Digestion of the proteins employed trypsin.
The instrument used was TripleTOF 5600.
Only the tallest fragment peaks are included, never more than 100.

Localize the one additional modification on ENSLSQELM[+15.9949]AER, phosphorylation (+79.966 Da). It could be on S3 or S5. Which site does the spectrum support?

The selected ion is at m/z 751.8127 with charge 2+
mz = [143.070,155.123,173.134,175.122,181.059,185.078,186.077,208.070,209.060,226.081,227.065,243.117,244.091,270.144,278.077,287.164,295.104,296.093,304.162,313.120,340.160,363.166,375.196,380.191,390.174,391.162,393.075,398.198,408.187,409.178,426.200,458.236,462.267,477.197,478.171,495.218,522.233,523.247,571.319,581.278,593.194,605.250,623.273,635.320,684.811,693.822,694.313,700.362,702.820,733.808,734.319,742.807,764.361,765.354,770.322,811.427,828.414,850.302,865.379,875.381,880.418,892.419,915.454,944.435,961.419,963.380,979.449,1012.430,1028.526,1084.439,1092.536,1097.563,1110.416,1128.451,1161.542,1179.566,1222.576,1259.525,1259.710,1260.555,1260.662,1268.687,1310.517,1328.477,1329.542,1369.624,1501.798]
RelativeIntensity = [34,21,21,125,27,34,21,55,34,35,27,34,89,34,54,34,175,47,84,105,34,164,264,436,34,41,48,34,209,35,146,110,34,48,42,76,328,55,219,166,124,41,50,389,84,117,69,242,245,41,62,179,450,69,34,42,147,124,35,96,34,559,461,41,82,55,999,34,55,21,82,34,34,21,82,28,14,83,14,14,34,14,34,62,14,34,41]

So it is S3: ENS[+79.9663]LSQELM[+15.9949]AER. Supporting ion data: y8 at 979.449 and y9 at 1092.536. Fit: S3, not S5.

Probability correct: 0.99
What each peak is:
y1 175.12
b2-18 226.08
b2-17 227.07
b2 244.09
y2 304.16
y3 375.20
b3-18 393.08
b4-98 426.20
y4-64 458.24
y4 522.23
y5-64 571.32
y10-98^2 581.28
b5-18 593.19
y5 635.32
y6-64 700.36
prec-98^2 702.82
prec-18^2 742.81
y6 764.36
b7-98 770.32
b7-18 850.30
y7-17 875.38
y7 892.42
y8-64 915.45
b8-18 963.38
y8 979.45
y9 1092.54
b9-18 1110.42
y10-98 1161.54
y10 1259.53